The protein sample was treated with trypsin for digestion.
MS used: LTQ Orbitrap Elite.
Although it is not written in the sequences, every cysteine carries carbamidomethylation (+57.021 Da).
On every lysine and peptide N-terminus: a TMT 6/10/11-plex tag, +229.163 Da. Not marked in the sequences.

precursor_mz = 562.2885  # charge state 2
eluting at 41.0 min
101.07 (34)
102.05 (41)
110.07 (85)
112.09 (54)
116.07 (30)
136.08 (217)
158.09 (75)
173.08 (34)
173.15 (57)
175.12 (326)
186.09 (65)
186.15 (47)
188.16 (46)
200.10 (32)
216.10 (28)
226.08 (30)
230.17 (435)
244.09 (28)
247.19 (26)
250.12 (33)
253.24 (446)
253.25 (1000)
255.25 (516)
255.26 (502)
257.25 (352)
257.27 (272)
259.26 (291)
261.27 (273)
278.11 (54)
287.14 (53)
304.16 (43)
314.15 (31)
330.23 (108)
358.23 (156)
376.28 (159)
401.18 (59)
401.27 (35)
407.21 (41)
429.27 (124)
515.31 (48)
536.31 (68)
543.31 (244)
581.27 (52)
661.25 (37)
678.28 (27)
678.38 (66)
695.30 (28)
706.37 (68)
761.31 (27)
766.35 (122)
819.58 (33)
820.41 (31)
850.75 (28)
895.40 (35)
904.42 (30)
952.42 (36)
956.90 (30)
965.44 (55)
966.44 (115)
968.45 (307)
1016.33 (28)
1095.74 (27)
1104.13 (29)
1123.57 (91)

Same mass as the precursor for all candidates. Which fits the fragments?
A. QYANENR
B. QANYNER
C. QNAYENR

B = QANYNER. The number of matched b and y ions is 4 for A, 10 for B and 6 for C.

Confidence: 99%
Labelled peaks:
m/z 175.12: y(1)
m/z 304.16: y(2)
m/z 581.27: y(4)
m/z 695.30: y(5)
m/z 766.35: y(6)
m/z 358.23: b(1)
m/z 429.27: b(2)
m/z 543.31: b(3)
m/z 706.37: b(4)
m/z 820.41: b(5)
m/z 158.09: y(1)-NH3
m/z 287.14: y(2)-NH3
m/z 401.18: y(3)-NH3
m/z 678.28: y(5)-NH3
m/z 330.23: a(1)
m/z 401.27: a(2)
m/z 515.31: a(3)
m/z 678.38: a(4)
m/z 1123.57: parent
m/z 101.07: imm. Q
m/z 102.05: imm. E
m/z 112.09: imm. R-NH3
m/z 136.08: imm. Y
m/z 230.17: cleaved tag